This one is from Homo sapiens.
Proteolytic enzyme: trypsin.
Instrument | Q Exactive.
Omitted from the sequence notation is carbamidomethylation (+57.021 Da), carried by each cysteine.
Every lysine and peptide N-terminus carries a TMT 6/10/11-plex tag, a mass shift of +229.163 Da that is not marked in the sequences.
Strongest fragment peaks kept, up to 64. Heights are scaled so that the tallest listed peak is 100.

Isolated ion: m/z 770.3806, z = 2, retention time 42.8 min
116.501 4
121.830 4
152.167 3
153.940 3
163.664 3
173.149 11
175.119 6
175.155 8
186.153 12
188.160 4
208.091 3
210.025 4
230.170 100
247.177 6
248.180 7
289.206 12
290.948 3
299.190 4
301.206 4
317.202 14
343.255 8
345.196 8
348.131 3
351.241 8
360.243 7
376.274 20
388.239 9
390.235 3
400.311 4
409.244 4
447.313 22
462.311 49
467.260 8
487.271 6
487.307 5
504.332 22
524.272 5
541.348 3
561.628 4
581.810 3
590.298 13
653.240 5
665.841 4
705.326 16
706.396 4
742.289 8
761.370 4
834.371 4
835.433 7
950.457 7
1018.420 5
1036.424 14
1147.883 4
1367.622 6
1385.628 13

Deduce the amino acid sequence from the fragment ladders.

Precursor m/z 770.3806, charge 2+, neutral mass 1538.747 Da.

y ladder from the C-terminus, baseline water + proton = 19.018:
y1 376.274: +357.256 = K(+229.16)
y2 504.332: +128.058 = Q
y4 706.396: +202.064 = possibly A + M, or D + S
y5 835.433: +129.037 = perhaps E
y6 950.457: +115.024 = D
Final y -> MH+: 589.30 = an unresolved gap

We read the b series from the N-terminus, starting from a proton (1.007):
b1 317.202: +316.195 = S with the terminal +229.16
b2 388.239: +71.037 = A
b4 590.298: +202.059 = possibly A + M, or D + S
b5 705.326: +115.028 = D
b6 834.371: +129.045 = perhaps E
b8 1036.424: +202.053 = possibly D + S
Gap between the last b ion and the whole peptide (MH+, less water): 485.32 = possibly K(+229.16) + Q

Putting the steps together: SA[gap 202.059]D[gap 129.045][gap 202.053]QK. This is not a full sequence.

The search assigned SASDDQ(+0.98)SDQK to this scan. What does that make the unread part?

SD accounts for the 202.059 gap (calc. 202.059).
Q(+0.98) accounts for the 129.045 gap (calc. 129.043).
SD accounts for the 202.053 gap (calc. 202.059).
Total: 1538.747 Da calculated, 1538.747 Da from the precursor.

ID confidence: very strong
Peaks accounted for: cleaved tag 230.170; a1 289.206; b1 317.202; a2 360.243; y1 376.274; b2 388.239; y2-17 487.307; y2 504.332; b4 590.298; b5 705.326; y4 706.396; precursor-18^2+ 761.370; b6 834.371; y5 835.433; y6 950.457; b8-18 1018.420; b8 1036.424